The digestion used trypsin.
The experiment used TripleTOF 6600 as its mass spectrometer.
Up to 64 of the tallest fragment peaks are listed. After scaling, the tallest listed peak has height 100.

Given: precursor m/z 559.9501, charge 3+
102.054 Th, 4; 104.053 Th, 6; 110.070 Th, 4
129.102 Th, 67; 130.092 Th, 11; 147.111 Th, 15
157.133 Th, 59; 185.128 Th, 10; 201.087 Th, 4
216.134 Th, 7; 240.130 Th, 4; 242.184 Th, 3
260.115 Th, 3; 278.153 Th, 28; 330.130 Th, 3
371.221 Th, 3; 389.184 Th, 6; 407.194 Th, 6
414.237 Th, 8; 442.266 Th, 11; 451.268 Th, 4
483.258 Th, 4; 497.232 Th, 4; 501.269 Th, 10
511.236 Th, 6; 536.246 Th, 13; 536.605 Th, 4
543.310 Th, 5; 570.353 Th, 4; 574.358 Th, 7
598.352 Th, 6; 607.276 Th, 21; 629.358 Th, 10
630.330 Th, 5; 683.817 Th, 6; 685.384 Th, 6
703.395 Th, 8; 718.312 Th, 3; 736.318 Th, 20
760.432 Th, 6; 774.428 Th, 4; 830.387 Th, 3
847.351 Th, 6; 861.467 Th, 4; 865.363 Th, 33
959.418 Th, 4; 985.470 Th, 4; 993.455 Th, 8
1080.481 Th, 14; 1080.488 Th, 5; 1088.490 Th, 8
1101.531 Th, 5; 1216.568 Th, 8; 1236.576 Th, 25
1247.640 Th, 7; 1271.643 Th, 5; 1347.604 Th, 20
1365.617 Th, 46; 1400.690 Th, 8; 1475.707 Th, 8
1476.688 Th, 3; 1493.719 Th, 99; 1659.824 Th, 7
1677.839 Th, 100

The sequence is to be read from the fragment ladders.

The precursor has m/z 559.9501 and charge 3+, which gives a neutral mass of 1676.828 Da.

y series from the C-terminal end, starting value H2O + H+ (19.018):
y1 147.111: +128.093 = K
y2 278.153: +131.042 = M
y3 407.194: +129.041 = E
y5 607.276: +200.082 = a gap that may be A + E (this step gives no order)
y6 736.318: +129.042 = E
y7 865.363: +129.045 = E
y8 993.455: +128.092 = K
y9 1080.488: +87.033 = S
y(n) 1236.576: +156.088 = a gap that may be R, or G + V (this step gives no order)
y(n) 1365.617: +129.041 = E
y(n) 1493.719: +128.102 = K
Between the last y ion and the whole peptide (MH+): 184.12 = a gap that may be A + L/I (this step gives no order)

b ladder as read from the N-terminus, with a proton (1.007) as the base:
b2 185.128: +184.121 = a gap that may be A + L/I (this step gives no order)
b4 442.266: +257.138 = a gap that may be E + K, or R + T (this step gives no order)
b(n) 598.352: +156.086 = a gap that may be R, or G + V (this step gives no order)
b(n) 685.384: +87.032 = S
b(n) 1271.643: +586.259 = an unresolved gap
b(n) 1400.690: +129.047 = E
Delta (MH+ - H2O - last b): 259.14 = a gap that may be K + M (this step gives no order)

Together the steps give [184.121]KE[156.086]SKEE[200.082]EMK, with each open stretch written as its mass.

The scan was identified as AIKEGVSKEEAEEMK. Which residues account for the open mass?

184.121 Da is AI, whose residues add up to 184.121.
156.086 Da is GV, whose residues add up to 156.090.
200.082 Da is AE, whose residues add up to 200.080.
Peptide mass: 1676.829 Da (calculated).

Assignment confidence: very high
What each peak is: 147.111 (y1 +K) | 278.153 (y2 +M) | 407.194 (y3 +E) | 607.276 (y5 +AE) | 736.318 (y6 +E) | 865.363 (y7 +E) | 993.455 (y8 +K) | 497.232 (y8^2+) | 1080.488 (y9 +S) | 1236.576 (y11 +GV) | 1365.617 (y12 +E) | 1493.719 (y13 +K) | 185.128 (b2 +AI) | 442.266 (b4 +KE) | 598.352 (b6 +GV) | 685.384 (b7 +S) | 1271.643 (b12) | 1400.690 (b13 +E) | 129.102 (y1-H2O) | 389.184 (y3-H2O) | 718.312 (y6-H2O) | 847.351 (y7-H2O) | 1347.604 (y12-H2O) | 1475.707 (y13-H2O) | 1476.688 (y13-NH3) | 157.133 (a2) | 1677.839 (prec) | 201.087 (int(EA)) | 216.134 (int(SK)) | 330.130 (int(EEA)) | 414.237 (int(KEGV)) | 102.054 (immonium E) | 104.053 (immonium M)